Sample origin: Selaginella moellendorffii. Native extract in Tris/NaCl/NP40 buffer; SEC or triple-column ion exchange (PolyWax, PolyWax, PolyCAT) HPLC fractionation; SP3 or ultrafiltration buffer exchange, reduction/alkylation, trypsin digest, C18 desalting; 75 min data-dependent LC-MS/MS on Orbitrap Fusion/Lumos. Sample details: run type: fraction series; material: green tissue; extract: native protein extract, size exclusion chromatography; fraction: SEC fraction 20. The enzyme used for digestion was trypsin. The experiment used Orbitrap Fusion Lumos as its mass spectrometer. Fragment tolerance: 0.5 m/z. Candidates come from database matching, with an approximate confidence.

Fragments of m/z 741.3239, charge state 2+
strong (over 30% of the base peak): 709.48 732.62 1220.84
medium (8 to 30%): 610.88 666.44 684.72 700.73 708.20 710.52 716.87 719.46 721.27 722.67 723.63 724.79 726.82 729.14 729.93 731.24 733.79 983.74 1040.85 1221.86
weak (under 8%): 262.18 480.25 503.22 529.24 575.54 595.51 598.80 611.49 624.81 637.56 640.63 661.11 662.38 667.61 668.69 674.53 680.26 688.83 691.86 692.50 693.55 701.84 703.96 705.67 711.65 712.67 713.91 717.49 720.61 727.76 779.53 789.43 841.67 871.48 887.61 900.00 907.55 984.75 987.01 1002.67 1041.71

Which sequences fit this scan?
1. NM(+15.99)PSEQIADM(+15.99)SAR, very strong

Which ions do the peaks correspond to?
y4 (480.25), y5 (595.51), y6 (666.44), y7 (779.53), y8 (907.55), y11 (1220.84), y11(2+) (610.88), y12(2+) (684.72), b2 (262.18), b5 (575.54), b8 (887.61), b9 (1002.67), p-H2O(2+) (732.62), y11 isotope (1221.86)